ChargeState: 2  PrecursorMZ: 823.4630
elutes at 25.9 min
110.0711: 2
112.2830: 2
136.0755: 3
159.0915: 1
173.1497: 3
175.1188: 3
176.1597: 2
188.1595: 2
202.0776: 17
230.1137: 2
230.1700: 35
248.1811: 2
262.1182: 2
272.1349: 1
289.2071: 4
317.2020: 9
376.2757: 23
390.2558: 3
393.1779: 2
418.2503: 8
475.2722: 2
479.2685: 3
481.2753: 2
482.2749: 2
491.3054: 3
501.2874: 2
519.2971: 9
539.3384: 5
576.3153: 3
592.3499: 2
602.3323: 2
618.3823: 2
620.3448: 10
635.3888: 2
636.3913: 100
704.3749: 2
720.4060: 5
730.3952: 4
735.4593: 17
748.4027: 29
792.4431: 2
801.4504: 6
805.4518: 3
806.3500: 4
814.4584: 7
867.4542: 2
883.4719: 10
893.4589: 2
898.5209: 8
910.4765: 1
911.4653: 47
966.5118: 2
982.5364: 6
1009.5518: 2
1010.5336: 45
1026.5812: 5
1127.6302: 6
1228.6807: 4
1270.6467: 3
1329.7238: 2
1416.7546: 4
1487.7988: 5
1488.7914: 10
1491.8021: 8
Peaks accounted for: [(136.0755, "immonium Y"), (230.1137, "int. TQ"), (230.1700, "intact tag"), (289.2071, "a1"), (317.2020, "b1"), (376.2757, "y1"), (390.2558, "a2"), (393.1779, "int. TQY"), (418.2503, "b2"), (491.3054, "a3"), (501.2874, "b3-H2O"), (519.2971, "b3"), (539.3384, "y2"), (592.3499, "a4"), (602.3323, "b4-H2O"), (618.3823, "y3-H2O"), (620.3448, "b4"), (636.3913, "y3"), (720.4060, "a5"), (730.3952, "b5-H2O"), (735.4593, "y4"), (748.4027, "b5"), (814.4584, "prec-H2O^2"), (883.4719, "a6"), (893.4589, "b6-H2O"), (898.5209, "y5"), (911.4653, "b6"), (982.5364, "a7"), (1009.5518, "y6-NH3"), (1010.5336, "b7"), (1026.5812, "y6"), (1127.6302, "y7"), (1228.6807, "y8"), (1270.6467, "b9"), (1329.7238, "y9")]
What it could be:
1. (tmt)-STTTQYVPYK(tmt) 0.99
Molecular formula: C70[13C]8H122N14[15N]2O22 | Calculated mass: 1644.9129 Da | Precursor mass error: -0.9 ppm | Cleavages seen: 9 of 9 | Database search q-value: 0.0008

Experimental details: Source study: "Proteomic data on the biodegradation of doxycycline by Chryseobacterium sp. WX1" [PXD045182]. The sample derives from Chryseobacterium sp. P567. Proteolysis was carried out with trypsin. Instrument used: Orbitrap Exploris 480. Fragmentation used: HCD.